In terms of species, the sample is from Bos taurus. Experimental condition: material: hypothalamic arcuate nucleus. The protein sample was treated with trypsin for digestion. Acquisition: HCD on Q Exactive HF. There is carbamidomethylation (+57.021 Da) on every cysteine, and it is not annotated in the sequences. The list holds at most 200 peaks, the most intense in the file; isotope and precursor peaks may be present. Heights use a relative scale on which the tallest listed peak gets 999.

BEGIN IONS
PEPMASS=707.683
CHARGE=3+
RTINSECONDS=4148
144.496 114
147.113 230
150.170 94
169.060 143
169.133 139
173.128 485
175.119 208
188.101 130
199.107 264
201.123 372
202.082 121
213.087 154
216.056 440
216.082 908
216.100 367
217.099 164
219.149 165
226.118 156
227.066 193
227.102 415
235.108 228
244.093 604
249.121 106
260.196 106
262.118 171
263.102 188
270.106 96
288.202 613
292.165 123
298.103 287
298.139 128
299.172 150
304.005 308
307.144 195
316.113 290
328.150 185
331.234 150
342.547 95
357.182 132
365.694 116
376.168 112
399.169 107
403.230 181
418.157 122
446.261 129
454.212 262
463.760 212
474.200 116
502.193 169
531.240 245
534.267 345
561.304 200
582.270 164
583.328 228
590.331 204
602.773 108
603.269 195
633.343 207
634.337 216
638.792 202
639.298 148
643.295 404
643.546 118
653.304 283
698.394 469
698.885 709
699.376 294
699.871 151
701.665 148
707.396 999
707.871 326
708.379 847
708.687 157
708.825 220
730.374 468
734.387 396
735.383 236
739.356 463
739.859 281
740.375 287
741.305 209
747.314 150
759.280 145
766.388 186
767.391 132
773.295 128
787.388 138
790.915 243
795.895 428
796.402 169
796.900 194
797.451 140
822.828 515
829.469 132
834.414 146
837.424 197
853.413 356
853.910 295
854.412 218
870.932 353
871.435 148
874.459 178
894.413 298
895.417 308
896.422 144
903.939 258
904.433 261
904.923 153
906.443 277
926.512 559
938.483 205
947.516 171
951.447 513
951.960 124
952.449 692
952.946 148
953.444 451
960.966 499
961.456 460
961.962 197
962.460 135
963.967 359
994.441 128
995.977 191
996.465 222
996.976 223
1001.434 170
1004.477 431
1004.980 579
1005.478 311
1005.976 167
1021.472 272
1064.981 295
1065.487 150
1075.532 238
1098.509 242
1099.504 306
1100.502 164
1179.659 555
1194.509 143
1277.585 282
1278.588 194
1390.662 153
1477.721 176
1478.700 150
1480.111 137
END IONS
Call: ISNTDISISDHTALAQFCK
Certainty: secure
Mods: only the fixed ones
Chemical formula: C90H145N25O32S
Monoisotopic mass: 2120.0208 Da
Backbone bonds with an ion: 17 of 18
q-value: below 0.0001
From protein: Trifunctional purine biosynthetic protein adenosine-3 (GART, Q59A32)
Position in protein: 45-63
Order not shown by the fragments: S9-D10
Explained peaks: {"147.11": "y(1)", "173.13": "a(2)", "201.12": "b(2)", "298.14": "b(3)-NH3", "307.14": "y(2)", "418.16": "int. SNTD", "454.21": "y(3)", "531.24": "b(5)", "582.27": "y(4)", "653.30": "y(5)", "701.67": "precursor-H2O^3", "739.36": "y(13)^2", "739.86": "y(13)^2 isotope", "766.39": "y(6)", "767.39": "y(6) isotope", "787.39": "y(14)-NH3^2", "795.90": "y(14)^2", "796.40": "y(14)^2 isotope", "796.90": "y(14)^2 2nd isotope", "834.41": "b(16)^2", "837.42": "y(7)", "853.41": "y(15)^2", "853.91": "y(15)^2 isotope", "854.41": "y(15)^2 2nd isotope", "895.42": "y(16)-NH3^2", "903.94": "y(16)^2", "904.43": "y(16)^2 isotope", "938.48": "y(8)", "952.45": "y(17)-NH3^2", "952.95": "y(17)-NH3^2 isotope", "960.97": "y(17)^2", "995.98": "y(18)-NH3^2", "1004.48": "y(18)^2", "1004.98": "y(18)^2 isotope", "1005.48": "y(18)^2 2nd isotope", "1005.98": "y(18)^2 3rd isotope", "1075.53": "y(9)", "1277.59": "y(11)", "1278.59": "y(11) isotope", "1390.66": "y(12)", "1477.72": "y(13)"}
Probable second peptide in the scan: EGEFGCTVMDLR [z=2] - y(1) 175.12, y(2) 288.20, b(3) 316.11, y(3) 403.23, y(4) 534.27, y(6) 734.39, y(7) 894.41, y(9) 1098.51